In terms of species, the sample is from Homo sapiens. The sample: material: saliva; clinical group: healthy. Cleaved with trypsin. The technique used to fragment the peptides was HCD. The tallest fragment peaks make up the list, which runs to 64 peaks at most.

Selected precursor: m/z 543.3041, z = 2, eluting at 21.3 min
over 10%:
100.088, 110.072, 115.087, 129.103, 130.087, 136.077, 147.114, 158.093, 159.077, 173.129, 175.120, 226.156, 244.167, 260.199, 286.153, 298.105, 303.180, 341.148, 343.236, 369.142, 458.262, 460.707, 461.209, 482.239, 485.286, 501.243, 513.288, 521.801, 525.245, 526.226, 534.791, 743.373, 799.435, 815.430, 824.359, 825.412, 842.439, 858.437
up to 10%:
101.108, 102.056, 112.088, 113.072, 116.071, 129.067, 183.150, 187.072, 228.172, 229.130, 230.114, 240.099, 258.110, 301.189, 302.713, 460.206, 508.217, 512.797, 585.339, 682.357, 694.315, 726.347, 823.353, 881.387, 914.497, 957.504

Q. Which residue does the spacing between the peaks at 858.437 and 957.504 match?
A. The gap equals 99.067 and corresponds to valine (V), which has a residue mass of 99.068.

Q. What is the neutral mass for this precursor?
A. Evaluating 2 × (m/z − 1.00728) gives 1084.594 Da.

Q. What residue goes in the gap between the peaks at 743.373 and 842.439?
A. It works out to 99.066, which fits valine (V) (residue mass 99.068).

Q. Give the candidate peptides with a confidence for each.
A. KVN[Deamidated]ERDVPK - 0.90; else KVNER[Deamidated]DVPK - 0.05

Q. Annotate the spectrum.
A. 101.108 -> a1; 102.056 -> imm E; 112.088 -> imm R-17; 129.103 -> y1-18; 130.087 -> y1-17; 147.114 -> y1; 226.156 -> y2-18; 228.172 -> b2; 244.167 -> y2; 343.236 -> y3; 458.262 -> y4; 534.791 -> precursor-17(2+); 726.347 -> b6-17; 743.373 -> b6; 825.412 -> b7-17; 842.439 -> b7; 858.437 -> y7; 957.504 -> y8

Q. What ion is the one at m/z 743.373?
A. The peak at m/z 743.373 is assigned to b6, which represents the first 6 residues (KVNERD), charge 1+.

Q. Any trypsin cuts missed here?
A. Missed cleavage count: 2; located after K1 and R5.

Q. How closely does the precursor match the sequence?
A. The error is +5.5 ppm relative to the theoretical m/z of 543.3011.